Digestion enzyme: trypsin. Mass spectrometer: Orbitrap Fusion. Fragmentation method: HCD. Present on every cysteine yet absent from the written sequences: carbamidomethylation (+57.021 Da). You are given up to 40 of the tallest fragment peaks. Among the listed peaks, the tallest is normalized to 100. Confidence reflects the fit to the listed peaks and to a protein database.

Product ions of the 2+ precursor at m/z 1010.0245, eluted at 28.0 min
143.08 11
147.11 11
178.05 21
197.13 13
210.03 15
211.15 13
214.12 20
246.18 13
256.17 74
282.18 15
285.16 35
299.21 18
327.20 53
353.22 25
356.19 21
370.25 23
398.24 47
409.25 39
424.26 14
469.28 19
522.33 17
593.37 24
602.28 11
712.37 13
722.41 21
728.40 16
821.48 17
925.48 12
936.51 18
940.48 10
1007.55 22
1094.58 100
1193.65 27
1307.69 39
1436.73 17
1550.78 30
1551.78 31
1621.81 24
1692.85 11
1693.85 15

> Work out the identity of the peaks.
b2 at 143.08 | y1 at 147.11 | internal NV at 214.12 | y2 at 246.18 | b3 at 256.17 | a4 at 299.21 | b4 at 327.20 | a5 at 370.25 | b5 at 398.24 | y3 at 409.25 | b6 at 469.28 | y4 at 522.33 | y5 at 593.37 | b8 at 712.37 | y6 at 722.41 | y7 at 821.48 | b10 at 925.48 | y8 at 936.51 | y9 at 1007.55 | y10 at 1094.58 | y11 at 1193.65 | y12 at 1307.69 | y13 at 1436.73 | y14 at 1550.78 | y14+i at 1551.78 | y15 at 1621.81 | y16 at 1692.85 | y16+i at 1693.85

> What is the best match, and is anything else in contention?
1. AALAAANENVSADVEALYVK, probability 0.99

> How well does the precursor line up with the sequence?
The error is +1.2 ppm relative to the theoretical m/z of 1010.0233.

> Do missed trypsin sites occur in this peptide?
Count: 0.

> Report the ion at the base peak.
m/z 1094.58 is y10: the last 10 residues (SADVEALYVK), charge 1+.

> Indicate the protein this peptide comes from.
Large ribosomal subunit protein uL22 (rplV, Q1Q152, Kuenenia stuttgartiensis), residues 53 to 72.